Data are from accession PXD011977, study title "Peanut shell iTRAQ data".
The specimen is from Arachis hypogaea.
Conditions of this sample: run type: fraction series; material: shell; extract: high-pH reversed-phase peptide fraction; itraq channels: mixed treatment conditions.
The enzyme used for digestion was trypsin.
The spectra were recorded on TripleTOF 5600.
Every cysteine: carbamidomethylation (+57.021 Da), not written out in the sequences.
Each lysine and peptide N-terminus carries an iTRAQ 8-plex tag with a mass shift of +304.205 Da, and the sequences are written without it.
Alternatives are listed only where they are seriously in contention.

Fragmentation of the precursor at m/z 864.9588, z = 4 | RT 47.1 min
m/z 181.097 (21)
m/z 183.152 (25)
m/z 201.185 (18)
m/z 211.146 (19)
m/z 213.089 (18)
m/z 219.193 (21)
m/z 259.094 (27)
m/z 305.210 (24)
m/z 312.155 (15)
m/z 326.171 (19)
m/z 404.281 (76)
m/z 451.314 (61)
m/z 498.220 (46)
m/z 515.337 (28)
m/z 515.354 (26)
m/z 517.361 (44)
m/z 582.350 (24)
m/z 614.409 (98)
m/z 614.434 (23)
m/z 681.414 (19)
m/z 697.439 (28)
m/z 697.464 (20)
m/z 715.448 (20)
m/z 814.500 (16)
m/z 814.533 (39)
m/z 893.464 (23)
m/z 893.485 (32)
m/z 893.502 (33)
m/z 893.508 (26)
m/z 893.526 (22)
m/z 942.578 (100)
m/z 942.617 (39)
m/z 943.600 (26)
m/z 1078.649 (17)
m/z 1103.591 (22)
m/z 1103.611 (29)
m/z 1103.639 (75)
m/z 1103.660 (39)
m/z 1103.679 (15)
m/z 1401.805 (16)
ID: PLVTVQPLDGDMATDAQPTVPLPDVMK (highly likely, 90%)
Modifications: only the fixed ones
Calculated monoisotopic mass: 3455.8505 Da
Precursor mass error: -12.8 ppm
Bond coverage: 10 of 26
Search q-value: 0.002
Observed mass: 3455.806 Da
Order not shown by the fragments: P1-L2, P7-V20, P21-L22, P23-D24
Annotation: 305.210: whole tag, 312.155: internal PDV, 326.171: internal PLD, 451.314: y(1), 515.354: b(2), 582.350: y(2), 614.409: b(3), 681.414: y(3), 697.464: b(4)-H2O, 715.448: b(4), 814.533: b(5), 893.508: y(5), 942.578: b(6), 1103.639: y(7)